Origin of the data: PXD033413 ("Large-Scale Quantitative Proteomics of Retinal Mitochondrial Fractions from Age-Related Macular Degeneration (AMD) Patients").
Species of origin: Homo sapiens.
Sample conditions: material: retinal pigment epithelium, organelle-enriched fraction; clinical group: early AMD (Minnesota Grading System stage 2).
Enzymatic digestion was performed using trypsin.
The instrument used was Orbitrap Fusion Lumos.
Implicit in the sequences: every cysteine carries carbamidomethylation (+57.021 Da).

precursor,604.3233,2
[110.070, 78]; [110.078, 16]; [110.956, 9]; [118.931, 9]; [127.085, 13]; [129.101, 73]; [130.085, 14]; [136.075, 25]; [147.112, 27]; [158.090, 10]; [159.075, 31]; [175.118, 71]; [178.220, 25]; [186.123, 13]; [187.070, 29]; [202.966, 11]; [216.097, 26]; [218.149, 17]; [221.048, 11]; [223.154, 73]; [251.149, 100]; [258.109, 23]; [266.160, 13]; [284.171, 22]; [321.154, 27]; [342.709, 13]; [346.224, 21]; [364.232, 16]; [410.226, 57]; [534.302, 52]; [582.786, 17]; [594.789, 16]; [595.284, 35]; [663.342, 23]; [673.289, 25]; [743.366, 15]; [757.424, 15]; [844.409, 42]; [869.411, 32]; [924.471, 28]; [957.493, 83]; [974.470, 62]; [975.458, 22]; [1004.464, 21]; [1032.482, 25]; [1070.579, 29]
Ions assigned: 110.070 (imm. H); 129.101 (y1-H2O); 130.085 (y1-NH3); 147.112 (y1); 223.154 (a2); 251.149 (b2); 266.160 (y2-H2O); 284.171 (y2); 346.224 (b3-H2O); 364.232 (b3); 743.366 (y6); 844.409 (y7); 924.471 (b8); 957.493 (y8); 1070.579 (y9)
Rank 1: HLITTQTEHK, 99%
Mods: none
Calculated mass: 1206.6357 Da
Precursor error: -3.0 ppm
Intensity explained: 45%
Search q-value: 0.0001
Measured neutral mass: 1206.632 Da